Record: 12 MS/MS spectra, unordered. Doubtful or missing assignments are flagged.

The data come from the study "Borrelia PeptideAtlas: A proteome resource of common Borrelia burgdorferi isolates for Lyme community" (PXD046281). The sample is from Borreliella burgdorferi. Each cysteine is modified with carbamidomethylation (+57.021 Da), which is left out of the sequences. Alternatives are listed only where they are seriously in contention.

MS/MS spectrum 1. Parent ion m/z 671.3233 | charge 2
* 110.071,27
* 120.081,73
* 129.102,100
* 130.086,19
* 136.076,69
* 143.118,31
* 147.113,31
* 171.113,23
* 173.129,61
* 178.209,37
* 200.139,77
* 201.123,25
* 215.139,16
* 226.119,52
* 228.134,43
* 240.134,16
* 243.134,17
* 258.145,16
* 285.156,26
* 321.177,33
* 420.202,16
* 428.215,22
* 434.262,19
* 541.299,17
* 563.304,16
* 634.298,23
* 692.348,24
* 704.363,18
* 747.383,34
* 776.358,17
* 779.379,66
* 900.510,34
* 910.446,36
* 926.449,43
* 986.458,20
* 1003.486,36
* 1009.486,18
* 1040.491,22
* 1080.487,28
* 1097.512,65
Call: [Acetyl]-SLGNFSEELSSK isolated at M+2
Match confidence: confident, 99%
Elemental formula: C57H90N14O23; Monoisotopic mass: 1338.6303 Da; Precursor neutral mass: 1340.632 Da (M+2 peak)
Peak annotations:
imm F: 120.08
y1-H2O: 129.10
y1-NH3: 130.09
y1: 147.11
a2: 215.14
b2: 243.13
int LGN: 285.16
y3: 321.18
y4: 434.26
y5: 563.30
y6: 692.35
y7: 779.38
y8: 926.45
y9: 1040.49
y10-NH3: 1080.49
y10: 1097.51

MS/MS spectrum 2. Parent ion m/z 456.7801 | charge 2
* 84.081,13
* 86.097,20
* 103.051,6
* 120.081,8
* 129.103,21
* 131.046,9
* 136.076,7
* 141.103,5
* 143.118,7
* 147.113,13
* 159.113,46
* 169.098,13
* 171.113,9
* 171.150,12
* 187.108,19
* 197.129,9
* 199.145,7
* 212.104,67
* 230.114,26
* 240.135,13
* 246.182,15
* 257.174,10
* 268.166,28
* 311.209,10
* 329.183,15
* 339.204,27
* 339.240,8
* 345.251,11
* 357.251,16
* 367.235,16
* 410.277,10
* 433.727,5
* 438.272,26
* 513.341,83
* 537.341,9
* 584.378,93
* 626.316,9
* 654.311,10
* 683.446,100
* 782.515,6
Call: [Acetyl]-SVVAPAVVK isolated at M+1
Match confidence: probable, 90%
Elemental formula: C42H74N10O12; Monoisotopic mass: 910.5488 Da; Precursor neutral mass: 911.546 Da (M+1 peak)
Peak annotations:
imm K-NH3: 84.08
y1-H2O: 129.10
y1: 147.11
int APA: 240.14
y2: 246.18
y5 2+: 257.17
int VAP: 268.17
int VAPA: 339.20
y3: 345.25
int VVAP: 367.24
y5: 513.34
y6: 584.38
y7: 683.45
y8: 782.52

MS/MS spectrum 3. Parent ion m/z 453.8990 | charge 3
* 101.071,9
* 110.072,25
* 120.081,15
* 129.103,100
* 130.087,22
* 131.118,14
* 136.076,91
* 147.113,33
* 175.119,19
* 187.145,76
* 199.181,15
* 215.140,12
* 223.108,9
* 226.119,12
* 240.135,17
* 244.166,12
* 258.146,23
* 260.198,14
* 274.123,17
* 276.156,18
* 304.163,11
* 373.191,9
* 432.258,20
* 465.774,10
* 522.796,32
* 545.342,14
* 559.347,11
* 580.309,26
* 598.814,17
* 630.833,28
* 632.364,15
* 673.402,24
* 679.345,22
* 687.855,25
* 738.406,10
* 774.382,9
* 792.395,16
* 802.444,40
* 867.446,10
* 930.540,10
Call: [Acetyl]-N[Deamidated]TGNKEQIKER
Match confidence: likely, 80%
Alternatives: [Acetyl]-NTGN[Deamidated]KEQIKER, unlikely, 15%
Precursor neutral mass: 1358.675 Da
Peak annotations (first sequence):
imm Q: 101.07
y1: 175.12
y2: 304.16
y3: 432.26
y7 2+: 465.77
y8 2+: 522.80
y4: 545.34
y5: 673.40
y6: 802.44
y7: 930.54

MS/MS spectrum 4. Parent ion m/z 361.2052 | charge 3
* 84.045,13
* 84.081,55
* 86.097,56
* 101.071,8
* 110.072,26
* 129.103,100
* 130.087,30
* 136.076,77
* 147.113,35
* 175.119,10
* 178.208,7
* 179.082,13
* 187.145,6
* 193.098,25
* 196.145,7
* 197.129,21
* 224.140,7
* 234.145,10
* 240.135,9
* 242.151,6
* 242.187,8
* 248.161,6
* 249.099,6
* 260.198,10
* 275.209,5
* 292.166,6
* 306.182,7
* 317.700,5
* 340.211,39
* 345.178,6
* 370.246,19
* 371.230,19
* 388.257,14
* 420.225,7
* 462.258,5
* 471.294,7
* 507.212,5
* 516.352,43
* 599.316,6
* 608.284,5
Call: unknown
Precursor neutral mass: 1080.594 Da

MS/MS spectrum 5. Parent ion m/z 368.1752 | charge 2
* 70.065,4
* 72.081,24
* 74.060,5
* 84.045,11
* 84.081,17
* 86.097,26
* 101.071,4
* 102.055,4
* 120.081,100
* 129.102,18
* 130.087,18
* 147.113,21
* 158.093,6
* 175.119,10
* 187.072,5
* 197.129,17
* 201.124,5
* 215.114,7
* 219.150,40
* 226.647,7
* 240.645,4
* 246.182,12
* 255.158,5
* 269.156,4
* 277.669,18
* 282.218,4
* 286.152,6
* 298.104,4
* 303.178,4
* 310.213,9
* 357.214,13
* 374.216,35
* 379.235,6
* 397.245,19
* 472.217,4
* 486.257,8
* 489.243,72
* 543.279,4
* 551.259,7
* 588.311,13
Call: none found
Precursor neutral mass: 734.336 Da

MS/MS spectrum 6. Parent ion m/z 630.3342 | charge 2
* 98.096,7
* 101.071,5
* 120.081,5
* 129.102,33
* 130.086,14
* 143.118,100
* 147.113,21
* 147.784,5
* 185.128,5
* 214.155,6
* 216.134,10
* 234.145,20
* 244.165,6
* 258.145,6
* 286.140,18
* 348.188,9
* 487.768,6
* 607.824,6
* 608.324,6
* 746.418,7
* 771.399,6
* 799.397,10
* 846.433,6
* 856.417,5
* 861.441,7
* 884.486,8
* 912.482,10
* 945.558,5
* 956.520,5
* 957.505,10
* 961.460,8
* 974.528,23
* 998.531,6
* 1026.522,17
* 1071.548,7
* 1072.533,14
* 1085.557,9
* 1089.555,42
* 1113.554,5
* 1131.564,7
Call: [Acetyl]-KN[Deamidated]IN[Deamidated]SENIKR
Match confidence: probable, 95%
Elemental formula: C52H90N16O20; Monoisotopic mass: 1258.6517 Da; Mass error: +1.7 ppm; Precursor neutral mass: 1258.654 Da
Peak annotations:
a1: 143.12
a2: 258.15
b2: 286.14
y8 2+: 487.77
y6: 746.42
y7: 861.44
y8-H2O: 956.52
y8-NH3: 957.51
y8: 974.53
y9-H2O: 1071.55
y9-NH3: 1072.53
b9: 1085.56
y9: 1089.56

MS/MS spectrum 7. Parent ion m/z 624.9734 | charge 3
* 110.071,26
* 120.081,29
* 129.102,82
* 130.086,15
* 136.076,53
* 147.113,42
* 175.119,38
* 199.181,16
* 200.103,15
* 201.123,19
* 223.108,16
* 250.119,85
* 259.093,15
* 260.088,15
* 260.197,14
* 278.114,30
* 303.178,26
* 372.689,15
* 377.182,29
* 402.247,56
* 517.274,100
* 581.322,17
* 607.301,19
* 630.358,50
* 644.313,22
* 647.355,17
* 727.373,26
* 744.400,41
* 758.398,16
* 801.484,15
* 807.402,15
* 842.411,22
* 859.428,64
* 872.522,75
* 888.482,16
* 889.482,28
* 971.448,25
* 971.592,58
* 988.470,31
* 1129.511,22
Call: [Acetyl]-AQQKLDSAEDNLDVQR isolated at M+1
Match confidence: likely, 80%
Alternatives: [Acetyl]-AQ[Deamidated]QKLDSAEDNLDVQR, unlikely, 10%; [Acetyl]-AQQ[Deamidated]KLDSAEDNLDVQR, unlikely, 5%
Precursor neutral mass: 1871.898 Da (M+1 peak)
Peak annotations (first sequence):
y1: 175.12
y2: 303.18
y3: 402.25
y4: 517.27
y5: 630.36
y6-NH3: 727.37
y6: 744.40
y7: 859.43
y8-NH3: 971.45
y8: 988.47
y10-NH3: 1129.51

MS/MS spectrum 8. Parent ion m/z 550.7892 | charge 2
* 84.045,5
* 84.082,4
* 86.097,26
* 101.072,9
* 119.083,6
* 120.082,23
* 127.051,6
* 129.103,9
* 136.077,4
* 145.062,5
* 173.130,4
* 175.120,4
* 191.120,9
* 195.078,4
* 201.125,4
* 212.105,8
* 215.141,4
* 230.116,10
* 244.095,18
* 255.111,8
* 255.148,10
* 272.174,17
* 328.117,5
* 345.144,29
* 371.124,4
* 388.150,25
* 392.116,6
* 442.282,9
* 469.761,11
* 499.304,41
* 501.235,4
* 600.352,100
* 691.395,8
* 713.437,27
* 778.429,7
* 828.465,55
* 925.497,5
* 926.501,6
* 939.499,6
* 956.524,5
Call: [Acetyl]-TQDITGGLPR isolated at M+1
Match confidence: likely, 70%
Alternatives: [Acetyl]-TQ[Deamidated]DITGGLPR, unlikely, 20%
Precursor neutral mass: 1099.564 Da (M+1 peak)
Peak annotations (first sequence):
imm Q-NH3: 84.05
imm L/I: 86.10
imm Q: 101.07
y1: 175.12
int IT: 215.14
int QD: 244.10
y2-NH3: 255.15
y2: 272.17
y4: 442.28
y9-H2O 2+: 469.76
y5: 499.30
y6: 600.35
y7: 713.44
y8: 828.47
y9-NH3: 939.50
y9: 956.52

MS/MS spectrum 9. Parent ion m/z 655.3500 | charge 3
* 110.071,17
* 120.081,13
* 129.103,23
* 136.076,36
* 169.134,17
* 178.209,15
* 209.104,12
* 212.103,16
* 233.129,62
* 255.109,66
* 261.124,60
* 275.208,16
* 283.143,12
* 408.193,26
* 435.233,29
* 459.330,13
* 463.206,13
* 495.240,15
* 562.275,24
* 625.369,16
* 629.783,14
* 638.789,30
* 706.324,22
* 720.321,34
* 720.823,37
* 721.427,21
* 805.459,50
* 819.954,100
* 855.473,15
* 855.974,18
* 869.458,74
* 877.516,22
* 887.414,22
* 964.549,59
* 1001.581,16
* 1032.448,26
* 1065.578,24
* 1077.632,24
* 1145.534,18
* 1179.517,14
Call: unassigned
Precursor neutral mass: 1963.028 Da

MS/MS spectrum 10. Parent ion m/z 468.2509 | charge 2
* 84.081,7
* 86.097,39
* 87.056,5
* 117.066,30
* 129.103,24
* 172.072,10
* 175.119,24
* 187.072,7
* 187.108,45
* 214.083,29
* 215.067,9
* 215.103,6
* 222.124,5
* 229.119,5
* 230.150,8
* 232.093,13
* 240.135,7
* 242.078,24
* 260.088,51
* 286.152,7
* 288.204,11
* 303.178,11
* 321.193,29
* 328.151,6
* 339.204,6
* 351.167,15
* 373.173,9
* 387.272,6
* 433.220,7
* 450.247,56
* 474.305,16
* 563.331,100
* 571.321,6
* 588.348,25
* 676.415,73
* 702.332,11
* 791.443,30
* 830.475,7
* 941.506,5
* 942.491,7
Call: no reliable match
Precursor neutral mass: 934.487 Da

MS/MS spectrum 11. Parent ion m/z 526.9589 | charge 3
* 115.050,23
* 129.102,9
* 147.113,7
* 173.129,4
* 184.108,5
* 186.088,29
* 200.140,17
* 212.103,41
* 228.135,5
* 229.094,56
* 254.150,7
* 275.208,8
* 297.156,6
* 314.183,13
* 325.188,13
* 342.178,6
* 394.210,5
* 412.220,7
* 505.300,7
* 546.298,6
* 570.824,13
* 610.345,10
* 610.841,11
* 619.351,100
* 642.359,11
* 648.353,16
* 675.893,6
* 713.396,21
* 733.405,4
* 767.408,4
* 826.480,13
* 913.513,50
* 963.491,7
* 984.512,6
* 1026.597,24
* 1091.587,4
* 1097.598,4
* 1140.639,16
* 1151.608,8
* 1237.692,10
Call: [Acetyl]-AN[Deamidated]IPNISIAHTEKK
Match confidence: likely, 80%
Alternatives: [Acetyl]-ANIPNISIAHTEKK isolated at M+1, unlikely, 5%
Precursor neutral mass: 1577.855 Da
Peak annotations (first sequence):
y1-H2O: 129.10
y1: 147.11
int PN-CO: 184.11
int NI-CO: 200.14
int PN: 212.10
int NI: 228.14
y2: 275.21
int IPN: 325.19
int PNIS: 412.22
y4: 505.30
y10 2+: 570.82
y11-H2O 2+: 610.35
y11-NH3 2+: 610.84
y11 2+: 619.35
y5: 642.36
y12 2+: 675.89
y6: 713.40
y13 2+: 733.41
y7: 826.48
y8: 913.51
y9: 1026.60
y10: 1140.64
y11: 1237.69

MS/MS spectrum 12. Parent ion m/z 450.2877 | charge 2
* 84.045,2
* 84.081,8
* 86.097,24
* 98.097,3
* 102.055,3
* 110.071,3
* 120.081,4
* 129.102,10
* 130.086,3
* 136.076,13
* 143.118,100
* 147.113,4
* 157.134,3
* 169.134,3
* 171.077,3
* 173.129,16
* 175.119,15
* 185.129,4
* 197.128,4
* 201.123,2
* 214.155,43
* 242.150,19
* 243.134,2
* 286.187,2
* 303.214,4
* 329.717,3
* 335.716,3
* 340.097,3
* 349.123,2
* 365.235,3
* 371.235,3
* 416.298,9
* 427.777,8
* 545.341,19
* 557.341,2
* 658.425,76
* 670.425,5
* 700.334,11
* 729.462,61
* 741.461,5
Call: [Acetyl]-KAEILKR
Match confidence: probable, 90%
Alternatives: [Acetyl]-KAIELKR, unlikely, 5%
Elemental formula: C40H74N12O11; Monoisotopic mass: 898.5600 Da; Mass error: +0.9 ppm; Precursor neutral mass: 898.561 Da
Peak annotations (first sequence):
imm E-H2O: 84.05
imm K-NH3: 84.08
imm L/I: 86.10
imm E: 102.06
a1: 143.12
y1: 175.12
a2: 214.16
b2: 242.15
int EI: 243.13
y2-NH3: 286.19
y2: 303.21
y5 2+: 329.72
y6 2+: 365.24
y3: 416.30
y5: 658.43
y6: 729.46